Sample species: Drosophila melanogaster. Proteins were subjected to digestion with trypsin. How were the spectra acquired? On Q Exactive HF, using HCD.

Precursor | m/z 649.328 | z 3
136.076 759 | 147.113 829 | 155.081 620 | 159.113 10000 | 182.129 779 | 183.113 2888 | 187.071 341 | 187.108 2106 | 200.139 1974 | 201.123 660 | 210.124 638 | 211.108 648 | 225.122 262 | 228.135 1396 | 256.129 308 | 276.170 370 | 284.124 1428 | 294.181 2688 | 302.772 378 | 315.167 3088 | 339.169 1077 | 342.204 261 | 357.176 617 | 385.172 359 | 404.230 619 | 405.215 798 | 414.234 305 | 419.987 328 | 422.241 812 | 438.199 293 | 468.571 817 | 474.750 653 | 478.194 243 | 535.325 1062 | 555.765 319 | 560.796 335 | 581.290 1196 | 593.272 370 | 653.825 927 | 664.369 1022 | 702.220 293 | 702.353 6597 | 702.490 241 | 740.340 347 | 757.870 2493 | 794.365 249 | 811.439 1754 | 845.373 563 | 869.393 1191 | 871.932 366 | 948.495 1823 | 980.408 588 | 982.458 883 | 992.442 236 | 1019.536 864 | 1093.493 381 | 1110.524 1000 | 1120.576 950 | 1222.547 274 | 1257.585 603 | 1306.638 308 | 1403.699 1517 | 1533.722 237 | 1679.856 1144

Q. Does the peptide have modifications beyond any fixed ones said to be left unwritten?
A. No.

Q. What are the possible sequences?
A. SVQVEPGETAHFEIQFK, probability 0.99

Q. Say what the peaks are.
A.
y1: 147.11
internal PG: 155.08
a2: 159.11
internal GE: 187.07
b2: 187.11
internal VQ-CO: 200.14
internal VQ: 228.14
y2-H2O: 276.17
internal EPG: 284.12
y2: 294.18
b3: 315.17
internal QVE-H2O: 339.17
internal QVE: 357.18
internal PGET: 385.17
y3-H2O: 404.23
y3-NH3: 405.22
b4: 414.23
y3: 422.24
y7^2+: 474.75
y4: 535.33
y9^2+: 560.80
internal PGETAH: 593.27
y11^2+: 653.83
y5: 664.37
y12^2+: 702.35
y13-H2O^2+: 757.87
y6: 811.44
y15-NH3^2+: 871.93
y7: 948.50
y8: 1019.54
y9: 1120.58
y11: 1306.64
y12: 1403.70